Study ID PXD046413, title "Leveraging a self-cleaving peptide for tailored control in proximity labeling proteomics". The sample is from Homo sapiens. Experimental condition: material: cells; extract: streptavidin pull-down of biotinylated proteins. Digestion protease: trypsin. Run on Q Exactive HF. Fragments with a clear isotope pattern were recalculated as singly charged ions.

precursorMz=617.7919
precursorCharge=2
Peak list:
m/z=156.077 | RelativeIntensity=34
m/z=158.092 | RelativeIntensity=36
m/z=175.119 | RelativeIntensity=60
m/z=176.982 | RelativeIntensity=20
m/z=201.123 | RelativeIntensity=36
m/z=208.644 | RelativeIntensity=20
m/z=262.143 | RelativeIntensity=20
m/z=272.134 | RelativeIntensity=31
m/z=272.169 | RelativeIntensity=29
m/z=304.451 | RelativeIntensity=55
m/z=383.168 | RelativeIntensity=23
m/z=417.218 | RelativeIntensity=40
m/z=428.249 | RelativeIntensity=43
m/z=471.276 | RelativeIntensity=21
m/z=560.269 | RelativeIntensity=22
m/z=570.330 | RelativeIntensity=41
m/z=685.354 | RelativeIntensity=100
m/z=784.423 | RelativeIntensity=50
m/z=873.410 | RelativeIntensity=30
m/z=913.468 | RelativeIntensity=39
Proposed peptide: SSM(+15.99)EVDVQAPR - 0.99
PTMs: oxidation on M3 | Formula: C49H83N15O20S | Error: +2.7 ppm | Matched intensity: 47% | Bond coverage: 6 of 10 | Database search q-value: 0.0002 | Protein match: Protein AHNAK2 (AHNAK2, Q8IVF2) | Species: Homo sapiens | Observed mass: 1233.569 Da | Order not shown by the fragments: S1-M3, V7-A9
Interpreted peaks:
158.092 → y1-NH3
175.119 → y1
272.169 → y2
570.330 → y5
685.354 → y6
784.423 → y7
913.468 → y8